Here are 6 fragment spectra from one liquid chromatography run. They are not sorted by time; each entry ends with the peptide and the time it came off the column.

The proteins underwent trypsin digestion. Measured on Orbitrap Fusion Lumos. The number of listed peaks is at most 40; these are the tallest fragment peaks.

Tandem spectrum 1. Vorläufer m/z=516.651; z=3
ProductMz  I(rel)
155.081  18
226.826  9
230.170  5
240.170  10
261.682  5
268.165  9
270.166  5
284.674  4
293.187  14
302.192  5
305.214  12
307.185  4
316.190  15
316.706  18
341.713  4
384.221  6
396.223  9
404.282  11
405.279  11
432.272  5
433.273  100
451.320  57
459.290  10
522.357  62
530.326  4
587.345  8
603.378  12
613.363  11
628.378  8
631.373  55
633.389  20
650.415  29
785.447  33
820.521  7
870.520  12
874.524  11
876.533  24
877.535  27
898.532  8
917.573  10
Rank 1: (+304.21)-QPTPGIQAK(+304.21)
Probability: 0.99
Annotation:
ion	m/z
y1+	451.320
y2+	522.357
y2++	261.682
y3+	650.415
y5+	820.521
y6+	917.573
y6++	459.290
b1+	433.273
b2+	530.326
b3+	631.373
b5+	785.447
b6+	898.532
y3-NH3+	633.389
b3-H2O+	613.363
a1+	405.279
a3+	603.378
internal PG	155.081
internal PGI	268.165
internal PGIQ	396.223
whole tag	305.214
RT (min): 46.5

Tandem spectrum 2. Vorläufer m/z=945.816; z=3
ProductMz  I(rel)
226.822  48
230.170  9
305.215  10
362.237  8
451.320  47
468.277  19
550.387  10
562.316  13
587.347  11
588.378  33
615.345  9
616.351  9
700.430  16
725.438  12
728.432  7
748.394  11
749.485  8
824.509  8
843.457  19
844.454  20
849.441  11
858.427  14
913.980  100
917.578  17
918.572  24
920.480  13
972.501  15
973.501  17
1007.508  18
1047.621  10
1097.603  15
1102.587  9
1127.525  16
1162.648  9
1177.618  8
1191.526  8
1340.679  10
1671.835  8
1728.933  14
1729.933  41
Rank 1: (+304.21)-AGEWTASIGPDWYGTDVHHK(+304.21)
Probability: 0.99
Annotation:
ion	m/z
y1+	451.320
y2+	588.378
y3+	725.438
y4+	824.509
y7+	1097.603
y12++	858.427
b3+	562.316
b4+	748.394
b5+	849.441
b6+	920.480
b7+	1007.508
b9+	1177.618
b8-H2O+	1102.587
whole tag	305.215
Probable second peptide in the scan: (+304.21)-YFIDEPAGAAVK(+304.21), charge 2, m/z 945.03; its peaks: y2+ 550.387, b2+ 615.345, b3+ 728.432, y5+ 749.485, b4+ 843.457, y7+ 917.578, b5+ 972.501
RT (min): 71.0

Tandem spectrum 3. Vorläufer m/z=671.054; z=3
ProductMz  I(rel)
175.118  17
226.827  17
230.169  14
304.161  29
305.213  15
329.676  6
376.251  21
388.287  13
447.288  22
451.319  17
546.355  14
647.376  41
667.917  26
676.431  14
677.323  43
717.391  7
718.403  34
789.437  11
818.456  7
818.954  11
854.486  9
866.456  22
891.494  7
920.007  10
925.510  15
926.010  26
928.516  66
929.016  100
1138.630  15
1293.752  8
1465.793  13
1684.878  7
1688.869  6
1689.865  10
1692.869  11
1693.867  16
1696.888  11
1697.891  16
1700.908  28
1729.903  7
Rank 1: (+304.21)-AAVGDALK(+304.21)PFEER
Probability: 0.99
Annotation:
ion	m/z
y1+	175.118
y2+	304.161
y5+	677.323
y8+	1293.752
y8++	647.376
y10+	1465.793
y12++	818.456
b1+	376.251
b2+	447.288
b3+	546.355
b5+	718.403
b6+	789.437
b8++	667.917
whole tag	305.213
y12++ iso1	818.954
RT (min): 67.5

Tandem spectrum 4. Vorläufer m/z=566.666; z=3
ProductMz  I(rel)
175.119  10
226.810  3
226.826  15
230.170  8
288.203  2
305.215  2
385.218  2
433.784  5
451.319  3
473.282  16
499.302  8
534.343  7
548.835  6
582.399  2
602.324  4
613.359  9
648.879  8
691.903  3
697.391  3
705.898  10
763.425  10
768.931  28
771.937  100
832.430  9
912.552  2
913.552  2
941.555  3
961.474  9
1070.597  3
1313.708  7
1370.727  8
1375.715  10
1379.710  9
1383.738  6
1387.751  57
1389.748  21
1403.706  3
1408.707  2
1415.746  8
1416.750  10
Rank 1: (+304.21)-K(+304.21)EMVEANLR
Probability: 0.99
Annotation:
ion	m/z
y1+	175.119
y2+	288.203
y4+	473.282
y5+	602.324
y7+	832.430
y8+	961.474
b2++	433.784
b3++	499.302
b4++	548.835
b5++	613.359
b6++	648.879
b7++	705.898
y3-NH3+	385.218
b7-NH3++	697.391
whole tag	305.215
RT (min): 52.3

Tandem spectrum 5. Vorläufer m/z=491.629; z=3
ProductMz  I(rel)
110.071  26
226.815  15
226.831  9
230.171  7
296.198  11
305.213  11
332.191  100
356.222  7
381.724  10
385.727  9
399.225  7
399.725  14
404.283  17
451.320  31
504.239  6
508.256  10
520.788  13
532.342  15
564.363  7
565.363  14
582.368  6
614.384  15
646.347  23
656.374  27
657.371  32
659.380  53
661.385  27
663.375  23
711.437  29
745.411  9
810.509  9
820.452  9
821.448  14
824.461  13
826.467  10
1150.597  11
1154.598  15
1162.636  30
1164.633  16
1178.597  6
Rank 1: (+304.21)-RSDVPYK(+304.21)
Probability: 0.99
Annotation:
ion	m/z
y1+	451.320
y2+	614.384
y3+	711.437
y3++	356.222
y4+	810.509
b3+	663.375
b3++	332.191
b4++	381.724
b3-NH3+	646.347
b4-NH3+	745.411
whole tag	305.213
RT (min): 41.3

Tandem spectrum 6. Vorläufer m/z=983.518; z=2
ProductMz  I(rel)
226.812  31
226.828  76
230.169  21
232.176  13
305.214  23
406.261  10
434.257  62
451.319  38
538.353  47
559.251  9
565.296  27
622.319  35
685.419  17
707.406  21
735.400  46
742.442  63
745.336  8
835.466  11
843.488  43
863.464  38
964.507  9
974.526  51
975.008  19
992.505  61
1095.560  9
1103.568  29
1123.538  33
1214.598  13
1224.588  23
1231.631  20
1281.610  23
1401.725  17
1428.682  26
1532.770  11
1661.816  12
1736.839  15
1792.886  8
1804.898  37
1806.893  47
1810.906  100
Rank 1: (+304.21)-EMGLQEMTGFSK(+304.21)
Probability: 0.99
Annotation:
ion	m/z
y1+	451.319
y2+	538.353
y3+	685.419
y4+	742.442
y5+	843.488
y6+	974.526
y7+	1103.568
y8+	1231.631
y10+	1401.725
y11+	1532.770
b1+	434.257
b2+	565.296
b3+	622.319
b4+	735.400
b5+	863.464
b6+	992.505
b7+	1123.538
b8+	1224.588
b9+	1281.610
b10+	1428.682
y8-NH3+	1214.598
a1+	406.261
a4+	707.406
a5+	835.466
a6+	964.507
prec-NH3++	975.008
whole tag	305.214
RT (min): 75.0